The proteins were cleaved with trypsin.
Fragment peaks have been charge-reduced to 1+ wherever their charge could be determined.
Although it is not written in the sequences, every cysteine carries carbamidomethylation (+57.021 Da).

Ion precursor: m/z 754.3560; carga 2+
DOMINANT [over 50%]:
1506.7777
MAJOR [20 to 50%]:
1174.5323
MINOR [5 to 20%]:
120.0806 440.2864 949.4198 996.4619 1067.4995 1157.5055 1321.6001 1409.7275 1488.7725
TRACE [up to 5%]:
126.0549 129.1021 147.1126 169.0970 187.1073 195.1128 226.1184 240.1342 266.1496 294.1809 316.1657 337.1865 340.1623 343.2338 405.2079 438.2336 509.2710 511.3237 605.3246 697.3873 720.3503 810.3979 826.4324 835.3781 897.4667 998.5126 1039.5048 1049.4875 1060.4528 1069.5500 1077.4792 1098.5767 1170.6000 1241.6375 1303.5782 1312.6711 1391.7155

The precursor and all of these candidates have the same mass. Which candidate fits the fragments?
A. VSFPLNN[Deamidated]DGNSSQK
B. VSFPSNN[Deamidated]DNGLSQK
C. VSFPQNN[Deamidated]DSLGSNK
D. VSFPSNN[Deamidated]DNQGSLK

Answer: C

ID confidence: good
Peak labels: 120.0806 [F immonium]; 129.1021 [y1-H2O]; 147.1126 [y1]; 169.0970 [b2-H2O]; 187.1073 [b2]; 316.1657 [b3-H2O]; 340.1623 [internal PQN]; 405.2079 [y4]; 605.3246 [y6]; 720.3503 [y7]; 835.3781 [y8]; 949.4198 [y9]; 1060.4528 [y10-NH3]; 1077.4792 [y10]; 1157.5055 [y11-NH3]; 1174.5323 [y11]; 1303.5782 [y12-H2O]; 1321.6001 [y12]